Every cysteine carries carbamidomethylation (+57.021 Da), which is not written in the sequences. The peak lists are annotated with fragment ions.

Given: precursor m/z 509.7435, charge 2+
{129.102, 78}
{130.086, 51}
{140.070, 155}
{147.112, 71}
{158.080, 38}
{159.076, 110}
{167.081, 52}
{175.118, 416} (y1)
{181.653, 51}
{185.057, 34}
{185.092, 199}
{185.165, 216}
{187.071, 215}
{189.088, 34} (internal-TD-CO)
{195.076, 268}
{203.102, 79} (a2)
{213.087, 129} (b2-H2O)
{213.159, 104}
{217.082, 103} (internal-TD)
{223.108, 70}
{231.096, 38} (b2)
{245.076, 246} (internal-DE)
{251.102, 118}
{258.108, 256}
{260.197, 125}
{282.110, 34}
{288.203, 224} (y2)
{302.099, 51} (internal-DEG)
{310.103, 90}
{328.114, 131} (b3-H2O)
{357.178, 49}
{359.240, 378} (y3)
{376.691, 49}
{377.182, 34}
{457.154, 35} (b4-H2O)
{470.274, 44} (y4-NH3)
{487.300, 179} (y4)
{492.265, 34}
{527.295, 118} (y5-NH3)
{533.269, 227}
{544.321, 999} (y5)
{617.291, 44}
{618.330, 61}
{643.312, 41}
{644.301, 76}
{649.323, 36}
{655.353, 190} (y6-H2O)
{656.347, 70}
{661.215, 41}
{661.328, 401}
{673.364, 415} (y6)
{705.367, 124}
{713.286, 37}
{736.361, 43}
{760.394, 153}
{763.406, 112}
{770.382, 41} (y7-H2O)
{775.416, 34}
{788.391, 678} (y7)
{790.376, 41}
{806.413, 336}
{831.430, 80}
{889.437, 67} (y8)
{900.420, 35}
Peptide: ETDEGQAIR
Assignment confidence: confident
Mods: none
Calculated mass: 1017.4727 Da
Precursor mass error: -0.3 ppm
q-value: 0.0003
Protein's organism: Mycobacterium tuberculosis
Residues whose order the peaks leave open: none
Another precursor seems to contribute: DAAVQSAAER [z=2] - b2 187.071, b3 258.108, b4 357.178, y5 533.269, y6 661.328, y7 760.394, y8 831.430

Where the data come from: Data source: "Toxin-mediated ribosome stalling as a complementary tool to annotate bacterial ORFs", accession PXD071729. Biological source: Mycobacterium tuberculosis H37Rv. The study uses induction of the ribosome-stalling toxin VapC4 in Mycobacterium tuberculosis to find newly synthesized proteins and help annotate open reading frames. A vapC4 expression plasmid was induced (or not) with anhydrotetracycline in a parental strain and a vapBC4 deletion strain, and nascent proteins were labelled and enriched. The digestion used trypsin. Which instrument? Orbitrap Eclipse.